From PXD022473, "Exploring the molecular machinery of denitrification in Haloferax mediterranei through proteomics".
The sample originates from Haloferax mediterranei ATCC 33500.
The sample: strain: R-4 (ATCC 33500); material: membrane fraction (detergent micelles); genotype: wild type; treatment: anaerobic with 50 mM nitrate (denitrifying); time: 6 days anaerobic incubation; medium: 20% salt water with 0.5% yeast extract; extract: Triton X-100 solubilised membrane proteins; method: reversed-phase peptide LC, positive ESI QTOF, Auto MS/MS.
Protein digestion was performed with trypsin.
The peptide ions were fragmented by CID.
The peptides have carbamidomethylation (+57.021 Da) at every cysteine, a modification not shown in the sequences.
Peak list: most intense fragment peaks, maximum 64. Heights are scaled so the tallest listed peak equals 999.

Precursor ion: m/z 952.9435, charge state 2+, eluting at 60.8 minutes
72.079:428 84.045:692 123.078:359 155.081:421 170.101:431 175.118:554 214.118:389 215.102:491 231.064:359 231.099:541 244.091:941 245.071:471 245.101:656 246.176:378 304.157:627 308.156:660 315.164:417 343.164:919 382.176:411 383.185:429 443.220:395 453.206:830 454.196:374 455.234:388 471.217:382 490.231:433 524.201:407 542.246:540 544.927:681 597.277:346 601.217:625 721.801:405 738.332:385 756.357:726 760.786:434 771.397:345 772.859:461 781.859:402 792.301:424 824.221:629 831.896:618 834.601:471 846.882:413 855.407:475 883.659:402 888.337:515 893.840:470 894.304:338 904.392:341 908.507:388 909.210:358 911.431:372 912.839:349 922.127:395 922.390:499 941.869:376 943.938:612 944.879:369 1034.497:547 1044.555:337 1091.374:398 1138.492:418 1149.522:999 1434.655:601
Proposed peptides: {"ENVGAADVDLTSDQWER": "99%"}
Modified residues: none; Formula: C79H121N23O32; Error: +9.3 ppm; Intensity explained: 39%; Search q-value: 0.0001; Protein match: Aldo/keto reductase (HFX_1006, I3R3B4); Taxon: Haloferax mediterranei
What each peak is:
72.079  immonium V
84.045  immonium E-18
175.118  y(1)
244.091  b(2)
304.157  y(2)
315.164  a(3)
343.164  b(3)
382.176  b(4)-18
453.206  b(5)-18
454.196  b(5)-17
471.217  b(5)
490.231  y(3)
738.332  b(8)-18
756.357  b(8)
772.859  y(14)-18^2
781.859  y(14)^2
904.392  y(7)-17
943.938  precursor-18^2
1034.497  y(8)
1149.522  y(9)
1434.655  y(12)